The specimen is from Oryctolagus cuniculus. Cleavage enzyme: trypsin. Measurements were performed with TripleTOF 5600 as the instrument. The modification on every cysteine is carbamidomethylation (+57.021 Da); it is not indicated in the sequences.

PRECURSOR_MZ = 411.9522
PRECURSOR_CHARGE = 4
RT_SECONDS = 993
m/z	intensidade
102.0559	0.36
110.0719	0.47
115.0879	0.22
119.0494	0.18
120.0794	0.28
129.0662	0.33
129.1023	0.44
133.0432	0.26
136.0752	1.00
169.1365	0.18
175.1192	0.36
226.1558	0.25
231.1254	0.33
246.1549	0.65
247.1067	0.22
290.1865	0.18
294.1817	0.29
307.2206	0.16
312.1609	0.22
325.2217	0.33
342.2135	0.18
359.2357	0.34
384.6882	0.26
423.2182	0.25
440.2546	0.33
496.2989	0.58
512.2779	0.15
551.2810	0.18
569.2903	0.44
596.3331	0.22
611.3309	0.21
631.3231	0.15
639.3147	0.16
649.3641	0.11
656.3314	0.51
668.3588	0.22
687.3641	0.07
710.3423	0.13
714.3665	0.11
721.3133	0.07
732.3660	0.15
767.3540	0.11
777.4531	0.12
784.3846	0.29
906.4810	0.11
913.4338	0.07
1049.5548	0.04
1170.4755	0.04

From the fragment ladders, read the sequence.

In neutral form, the 4+ precursor at m/z 411.9522 has a mass of 1643.780 Da.

For the y series, read from the C-terminus and start from water plus a proton (19.018):
y1 175.1192: +156.1014 = R
y2 246.1549: +71.0357 = A
y3 359.2357: +113.0808 = L/I
y4 496.2989: +137.0632 = H
y5 656.3314: +160.0325 = C(+57.02)
y6 784.3846: +128.0532 = Q
y7 913.4338: +129.0492 = E
Final y -> MH+: 731.35 = unidentified residues

Reading from the N-terminal end, the b series starts at a proton (1.007):
b2 226.1558: +225.1485 = a gap that may be K + P (this step gives no order)
b3 325.2217: +99.0659 = V
b4 440.2546: +115.0329 = D
b5 569.2903: +129.0357 = E
b6 732.3660: +163.0757 = Y

These singly charged ions give only part of the sequence: {225.1485}VDEYEQCHLAR. I and L are not distinguished.

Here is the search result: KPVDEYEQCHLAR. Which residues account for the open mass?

The gap of 225.1485 is KP, calculated 225.148.
The whole peptide comes to 1643.773 Da, against 1643.780 measured.

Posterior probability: 99%
Peak assignments: 102.0559: immonium E | 110.0719: immonium H | 133.0432: immonium C(cam) | 136.0752: immonium Y | 175.1192: y1 | 226.1558: b2 | 246.1549: y2 | 325.2217: b3 | 342.2135: y3-NH3 | 359.2357: y3 | 423.2182: b4-NH3 | 440.2546: b4 | 496.2989: y4 | 551.2810: b5-H2O | 569.2903: b5 | 639.3147: y5-NH3 | 656.3314: y5 | 732.3660: b6 | 767.3540: y6-NH3 | 784.3846: y6 | 913.4338: y7